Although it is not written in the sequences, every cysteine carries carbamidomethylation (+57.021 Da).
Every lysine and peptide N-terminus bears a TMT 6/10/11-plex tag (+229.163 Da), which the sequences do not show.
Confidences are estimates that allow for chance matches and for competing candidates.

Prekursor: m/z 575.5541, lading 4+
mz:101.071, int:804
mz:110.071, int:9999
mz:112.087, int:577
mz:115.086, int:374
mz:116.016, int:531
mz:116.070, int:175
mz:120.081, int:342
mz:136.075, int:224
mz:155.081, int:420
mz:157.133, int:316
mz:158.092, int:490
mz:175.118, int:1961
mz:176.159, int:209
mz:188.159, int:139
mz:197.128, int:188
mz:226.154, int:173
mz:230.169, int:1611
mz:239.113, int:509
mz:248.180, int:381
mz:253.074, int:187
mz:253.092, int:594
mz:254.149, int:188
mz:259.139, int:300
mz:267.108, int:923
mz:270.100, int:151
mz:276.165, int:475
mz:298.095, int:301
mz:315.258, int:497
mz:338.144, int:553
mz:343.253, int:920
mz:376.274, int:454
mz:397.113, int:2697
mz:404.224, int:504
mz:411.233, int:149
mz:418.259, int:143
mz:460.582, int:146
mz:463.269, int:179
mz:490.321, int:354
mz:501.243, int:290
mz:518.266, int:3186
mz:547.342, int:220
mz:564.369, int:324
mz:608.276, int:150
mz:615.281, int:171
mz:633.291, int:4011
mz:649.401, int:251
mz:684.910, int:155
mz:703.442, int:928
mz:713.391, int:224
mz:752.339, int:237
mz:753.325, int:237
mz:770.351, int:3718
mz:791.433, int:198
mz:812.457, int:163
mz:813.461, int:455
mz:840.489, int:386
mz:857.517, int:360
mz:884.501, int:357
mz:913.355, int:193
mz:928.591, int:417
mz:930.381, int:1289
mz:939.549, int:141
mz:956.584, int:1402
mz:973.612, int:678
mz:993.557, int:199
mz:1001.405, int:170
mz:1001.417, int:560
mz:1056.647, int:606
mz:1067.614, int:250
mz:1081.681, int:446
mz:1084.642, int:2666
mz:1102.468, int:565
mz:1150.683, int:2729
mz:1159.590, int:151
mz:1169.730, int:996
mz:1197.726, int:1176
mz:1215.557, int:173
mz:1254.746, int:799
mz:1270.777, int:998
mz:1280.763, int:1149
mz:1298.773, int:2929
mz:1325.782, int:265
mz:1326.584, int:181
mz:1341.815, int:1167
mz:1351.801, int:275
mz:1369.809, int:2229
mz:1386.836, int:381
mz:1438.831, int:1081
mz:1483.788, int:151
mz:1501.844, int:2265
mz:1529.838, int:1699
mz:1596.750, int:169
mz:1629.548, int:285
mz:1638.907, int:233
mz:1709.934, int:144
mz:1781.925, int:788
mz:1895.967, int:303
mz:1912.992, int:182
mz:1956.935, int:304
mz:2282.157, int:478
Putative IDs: {"IFGRPGVQLTACHDNQTR": "very strong, 99%"}
Formula: C95[13C]4H160N31[15N]O29S
Monoisotopic mass: 2298.1854 Da
Bond coverage: 16 of 17
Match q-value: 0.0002
Protein match: Lethal giant larvae homologue 2 domain-containing protein (NEMVEDRAFT_v1g85009, A7RKR7)
Observed mass: 2298.187 Da
Peak identities:
* 101.071 = imm(Q)
* 110.071 = imm(H)
* 112.087 = imm(R-NH3)
* 120.081 = imm(F)
* 155.081 = int. PG
* 158.092 = y1-NH3
* 175.118 = y1
* 230.169 = intact tag
* 253.092 = int. HD
* 254.149 = int. PGV
* 259.139 = y2-NH3
* 270.100 = int. CH-CO
* 276.165 = y2
* 298.095 = int. CH
* 315.258 = a1
* 343.253 = b1
* 404.224 = y3
* 490.321 = b2
* 501.243 = y4-NH3
* 518.266 = y4
* 547.342 = b3
* 608.276 = y10^2
* 615.281 = y5-H2O
* 633.291 = y5
* 703.442 = b4
* 752.339 = y6-H2O
* 753.325 = y6-NH3
* 770.351 = y6
* 840.489 = b6-NH3
* 857.517 = b6
* 913.355 = y7-NH3
* 928.591 = a7
* 930.381 = y7
* 939.549 = b7-NH3
* 956.584 = b7
* 1001.417 = y8
* 1056.647 = a8
* 1067.614 = b8-NH3
* 1084.642 = b8
* 1102.468 = y9
* 1169.730 = a9
* 1197.726 = b9
* 1215.557 = y10
* 1270.777 = a10
* 1280.763 = b10-H2O
* 1298.773 = b10
* 1326.584 = y11-NH3
* 1341.815 = a11
* 1351.801 = b11-H2O
* 1369.809 = b11
* 1501.844 = a12
* 1529.838 = b12
* 1596.750 = y14
* 1781.925 = b14
* 1895.967 = b15
* 1956.935 = y17

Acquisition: In terms of species, the sample is from Nematostella vectensis. Conditions of this sample: material: decellularized mesoglea (extracellular matrix). enzyme=trypsin. Mass spectrometer: Q Exactive.